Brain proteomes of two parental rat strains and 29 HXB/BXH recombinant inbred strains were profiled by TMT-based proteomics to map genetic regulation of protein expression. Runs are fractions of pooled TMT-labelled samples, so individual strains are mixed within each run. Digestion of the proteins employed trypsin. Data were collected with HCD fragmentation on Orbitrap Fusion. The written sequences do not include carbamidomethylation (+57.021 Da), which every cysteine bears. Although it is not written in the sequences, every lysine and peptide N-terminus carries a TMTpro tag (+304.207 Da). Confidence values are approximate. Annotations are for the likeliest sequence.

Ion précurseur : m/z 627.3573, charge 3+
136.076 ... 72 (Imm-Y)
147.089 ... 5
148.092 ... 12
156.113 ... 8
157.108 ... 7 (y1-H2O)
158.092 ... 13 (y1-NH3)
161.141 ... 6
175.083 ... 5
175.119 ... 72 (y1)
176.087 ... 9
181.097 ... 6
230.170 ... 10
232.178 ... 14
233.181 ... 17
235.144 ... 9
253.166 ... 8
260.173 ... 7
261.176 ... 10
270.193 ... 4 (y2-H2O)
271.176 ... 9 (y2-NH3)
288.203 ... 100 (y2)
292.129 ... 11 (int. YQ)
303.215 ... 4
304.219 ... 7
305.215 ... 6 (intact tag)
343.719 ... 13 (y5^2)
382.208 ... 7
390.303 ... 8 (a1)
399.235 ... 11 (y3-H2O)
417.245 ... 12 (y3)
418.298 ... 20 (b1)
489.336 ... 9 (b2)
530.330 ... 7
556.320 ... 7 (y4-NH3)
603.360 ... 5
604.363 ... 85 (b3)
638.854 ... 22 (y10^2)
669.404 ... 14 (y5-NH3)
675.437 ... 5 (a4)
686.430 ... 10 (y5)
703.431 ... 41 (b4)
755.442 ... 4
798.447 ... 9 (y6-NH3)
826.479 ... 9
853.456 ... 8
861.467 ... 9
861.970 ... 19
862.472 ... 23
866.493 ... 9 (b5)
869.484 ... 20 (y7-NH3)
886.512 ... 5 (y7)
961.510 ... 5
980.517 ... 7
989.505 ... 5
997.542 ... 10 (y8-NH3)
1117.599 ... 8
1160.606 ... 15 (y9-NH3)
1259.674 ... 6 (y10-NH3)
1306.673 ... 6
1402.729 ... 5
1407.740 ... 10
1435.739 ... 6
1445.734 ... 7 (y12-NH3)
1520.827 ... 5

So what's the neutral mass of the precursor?
Take the m/z, subtract 1.00728, multiply what remains by 3, and you get 1879.050 Da.

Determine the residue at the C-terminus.
Residue: arginine (R).

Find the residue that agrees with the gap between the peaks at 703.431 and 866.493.
The step is 163.062; tyrosine (Y) has residue mass 163.063 and matches it.

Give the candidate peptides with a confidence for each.
LADVYQAELRELR 0.99

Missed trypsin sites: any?
Missed sites: 1, after R10.

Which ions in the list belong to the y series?
y1, y2, y3, y5, y7 and y10.

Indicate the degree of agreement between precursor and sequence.
Referenced to the computed m/z of 627.3569, the error is +0.7 ppm.

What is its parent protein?
Glial fibrillary acidic protein (Gfap, P47819), residues 110 to 122.